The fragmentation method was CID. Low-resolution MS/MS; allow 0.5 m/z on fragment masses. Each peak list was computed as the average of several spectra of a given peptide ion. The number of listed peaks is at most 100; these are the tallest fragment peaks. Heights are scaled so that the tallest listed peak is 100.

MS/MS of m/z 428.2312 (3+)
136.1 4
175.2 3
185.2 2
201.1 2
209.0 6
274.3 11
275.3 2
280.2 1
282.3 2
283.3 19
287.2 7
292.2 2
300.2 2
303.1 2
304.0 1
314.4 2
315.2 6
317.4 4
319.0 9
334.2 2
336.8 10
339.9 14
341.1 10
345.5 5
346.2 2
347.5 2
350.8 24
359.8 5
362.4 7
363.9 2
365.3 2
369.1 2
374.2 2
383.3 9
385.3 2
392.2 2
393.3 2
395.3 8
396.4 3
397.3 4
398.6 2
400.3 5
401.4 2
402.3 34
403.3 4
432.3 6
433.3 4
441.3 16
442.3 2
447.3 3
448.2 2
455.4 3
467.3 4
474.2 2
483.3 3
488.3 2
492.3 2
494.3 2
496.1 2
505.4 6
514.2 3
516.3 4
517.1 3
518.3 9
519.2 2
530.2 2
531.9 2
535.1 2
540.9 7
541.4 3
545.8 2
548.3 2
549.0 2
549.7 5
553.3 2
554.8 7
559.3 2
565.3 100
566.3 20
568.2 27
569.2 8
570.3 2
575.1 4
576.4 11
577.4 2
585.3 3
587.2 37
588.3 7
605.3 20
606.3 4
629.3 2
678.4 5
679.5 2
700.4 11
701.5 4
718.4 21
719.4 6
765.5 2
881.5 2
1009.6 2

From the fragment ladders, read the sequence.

The precursor at m/z 428.2312, charge 3+, has a neutral mass of 1281.672 Da.

The y series is read from the C-terminus and starts from water plus a proton (19.018):
y1 175.2: +156.2 = R
y2 274.3: +99.1 = V
y3 402.3: +128.0 = K/Q
y4 565.3: +163.0 = Y
y5 678.4: +113.1 = L/I
y6 765.5: +87.1 = S
Subtracting the last y ion from MH+: 517.2 = unidentified residues

b ladder from the N-terminus, baseline proton = 1.007:
b2 185.2: +184.2 = tentatively A + L/I, or P + S, order unknown
b4 447.3: +262.1 = tentatively D + F, or D + M(+15.99), or M + M, or V + Y, order unknown
b5 518.3: +71.0 = A
b6 605.3: +87.0 = S
b7 718.4: +113.1 = L/I
b8 881.5: +163.1 = Y
Beyond the last b ion, up to the whole peptide (MH+, less water): 383.2 = unidentified residues

The steps fix [gap 184.2][gap 262.1]ASLY(K/Q)VR, where a mass stands for residues that they leave open. Read L as L or I.

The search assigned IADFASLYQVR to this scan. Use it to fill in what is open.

184.2: IA, 184.121 by calculation
262.1: DF, 262.095 by calculation
Its calculated mass is 1281.672 Da, and the precursor gives 1281.672.

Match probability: 99%
Matched peaks:
imm. Y: 136.1
y1: 175.2
b2: 185.2
y2: 274.3
y4^2: 283.3
y5^2: 339.9
b7-18^2: 350.8
b7^2: 359.8
y6^2: 383.3
y3: 402.3
y3+i: 403.3
b8^2: 441.3
b4: 447.3
y8^2: 492.3
b9^2: 505.4
b5: 518.3
b5+i: 519.2
y4-17: 548.3
b10^2: 554.8
y4: 565.3
y4+i: 566.3
y10-18^2: 576.4
y10^2: 585.3
b6: 605.3
b6+i: 606.3
y5: 678.4
y5+i: 679.5
b7-18: 700.4
b7-18+i: 701.5
b7: 718.4
b7+i: 719.4
y6: 765.5
b8: 881.5